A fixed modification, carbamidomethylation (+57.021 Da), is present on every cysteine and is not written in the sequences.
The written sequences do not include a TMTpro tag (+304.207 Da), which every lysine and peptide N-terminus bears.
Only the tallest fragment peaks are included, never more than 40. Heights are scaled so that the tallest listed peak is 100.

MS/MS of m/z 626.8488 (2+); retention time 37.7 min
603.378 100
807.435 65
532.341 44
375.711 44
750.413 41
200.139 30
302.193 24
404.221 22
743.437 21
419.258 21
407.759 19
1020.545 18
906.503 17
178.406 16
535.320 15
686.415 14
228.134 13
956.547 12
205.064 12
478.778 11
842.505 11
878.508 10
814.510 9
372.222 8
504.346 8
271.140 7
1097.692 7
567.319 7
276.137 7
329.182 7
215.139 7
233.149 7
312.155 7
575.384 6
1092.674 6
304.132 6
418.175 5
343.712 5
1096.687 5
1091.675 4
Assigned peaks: NL-CO internal = 200.139; M[+15.9949]G internal = 205.064; y2-H2O = 215.139; NL internal = 228.134; y2 = 233.149; GVN internal = 271.140; M[+15.9949]GV internal = 304.132; y3-H2O = 329.182; M[+15.9949]GVN internal = 418.175; b1 = 419.258; a2 = 504.346; b2 = 532.341; a3 = 575.384; b3 = 603.378; b4-CH4SO = 686.415; b5-CH4SO = 743.437; b4 = 750.413; b5 = 807.435; b6-CH4SO = 842.505; a6 = 878.508; b6 = 906.503; b7-CH4SO = 956.547; b7 = 1020.545
Match: NLAM[+15.9949]GVNLT 99%
Chemical formula: C47[13C]7H94N12[15N]2O17S; Intensity explained: 69%; Bonds covered: 7 of 8; Taxon: Homo sapiens; Observed mass: 1251.683 Da; Residues the ladder does not order: L8-T9

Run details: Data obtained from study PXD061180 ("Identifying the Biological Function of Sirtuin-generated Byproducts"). The sample material stems from Homo sapiens. Recorded for this sample: strain: HCT116; material: cell lysate; extract: soluble fraction after 48-58 °C heat gradient; multiplexed treatments: water control, O-acetyl-ADP-ribose, ADP-ribose, nicotinamide, NAD, AMP (1 mM each). The enzyme used for digestion was trypsin. The fragmentation method was HCD, and the measurements were made on Orbitrap Fusion Lumos.